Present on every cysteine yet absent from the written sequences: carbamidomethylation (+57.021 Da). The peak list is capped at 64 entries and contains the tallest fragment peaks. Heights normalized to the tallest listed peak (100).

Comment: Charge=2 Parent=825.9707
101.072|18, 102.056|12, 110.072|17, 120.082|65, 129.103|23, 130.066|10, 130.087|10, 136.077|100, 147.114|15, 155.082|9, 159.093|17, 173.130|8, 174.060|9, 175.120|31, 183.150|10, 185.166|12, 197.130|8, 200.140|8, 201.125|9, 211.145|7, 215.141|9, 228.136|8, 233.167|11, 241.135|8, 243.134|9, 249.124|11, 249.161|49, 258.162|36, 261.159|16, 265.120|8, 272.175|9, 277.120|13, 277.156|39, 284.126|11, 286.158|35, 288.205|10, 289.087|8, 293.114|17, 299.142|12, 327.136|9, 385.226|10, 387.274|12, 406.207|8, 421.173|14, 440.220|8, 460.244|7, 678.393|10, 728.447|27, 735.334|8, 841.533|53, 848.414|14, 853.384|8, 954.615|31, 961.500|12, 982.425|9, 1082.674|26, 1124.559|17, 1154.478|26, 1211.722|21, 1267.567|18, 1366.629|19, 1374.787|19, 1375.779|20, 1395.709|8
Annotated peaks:
m/z 175.120: y1 +R
m/z 288.205: y2 +I
m/z 387.274: y3 +V
m/z 728.447: y6 +NNI
m/z 841.533: y7 +L
m/z 954.615: y8 +I
m/z 1082.674: y9 +Q
m/z 1211.722: y10 +E
m/z 1374.787: y11 +Y
m/z 277.156: b2 +IY
m/z 440.220: b3 +Y
m/z 249.161: a2
m/z 421.173: int YEQ
m/z 101.072: imm. Q
m/z 102.056: imm. E
m/z 136.077: imm. Y
m/z 1375.779: y11 13C
Peptide: IYYEQILNNIVIR
Confidence in the match: almost certain
Modifications: none | Error: +7.7 ppm | Share of listed intensity explained: 43% | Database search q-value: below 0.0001 | Source protein: NADH-ubiquinone oxidoreductase chain 5 (NAD5, Q9B8C9) | Protein positions: 493-505 | Residues whose order the peaks leave open: I1-Y2, N8-I10

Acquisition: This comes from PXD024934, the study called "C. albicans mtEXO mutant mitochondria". Source species: Candida albicans. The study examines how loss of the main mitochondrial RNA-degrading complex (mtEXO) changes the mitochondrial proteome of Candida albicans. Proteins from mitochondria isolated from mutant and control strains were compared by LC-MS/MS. Sample details: material: isolated mitochondria; extract: FASP trypsin digest. Digestion: trypsin. Peptides were fragmented with HCD and the spectra were recorded on LTQ Orbitrap Elite.